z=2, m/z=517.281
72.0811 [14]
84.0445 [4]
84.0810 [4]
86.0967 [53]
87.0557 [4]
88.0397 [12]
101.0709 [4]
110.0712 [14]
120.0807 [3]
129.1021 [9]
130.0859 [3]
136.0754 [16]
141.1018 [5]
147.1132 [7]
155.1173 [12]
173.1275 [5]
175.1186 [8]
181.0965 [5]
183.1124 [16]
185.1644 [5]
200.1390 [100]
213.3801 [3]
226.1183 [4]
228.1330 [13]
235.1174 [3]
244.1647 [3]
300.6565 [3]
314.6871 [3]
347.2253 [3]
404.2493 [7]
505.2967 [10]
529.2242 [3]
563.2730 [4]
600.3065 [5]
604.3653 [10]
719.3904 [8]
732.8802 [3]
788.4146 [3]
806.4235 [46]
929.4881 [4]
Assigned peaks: {"147.1132": "y1+", "347.2253": "y3+", "404.2493": "y4+", "505.2967": "y5+", "604.3653": "y6+", "719.3904": "y7+", "806.4235": "y8+", "228.1330": "b2+", "129.1021": "y1-H2O+", "130.0859": "y1-NH3+", "788.4146": "y8-H2O+", "87.0557": "a1+", "200.1390": "a2+", "72.0811": "immonium V", "84.0810": "immonium K-NH3", "86.0967": "immonium L/I", "88.0397": "immonium D"}
Best candidate: NISDVTGSIK
Estimated confidence: high
Monoisotopic mass: 1032.5451 Da | Cleavages seen: 7 of 9 | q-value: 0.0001 | Order not fixed by the main ion series: N1-I2, S8-I9

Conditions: Sample species: Maribacter sp. MAR_2009_72. Experimental condition: strain: MAR_2009_72 (DSM 29384); material: cells; medium: HaHa_100V with 0.3 g/L casamino acids; treatment: galactose; dose: 2 g/L; time: harvest at OD600 0.25. For digestion, trypsin was used. Recorded with HCD fragmentation (instrument: Q Exactive HF).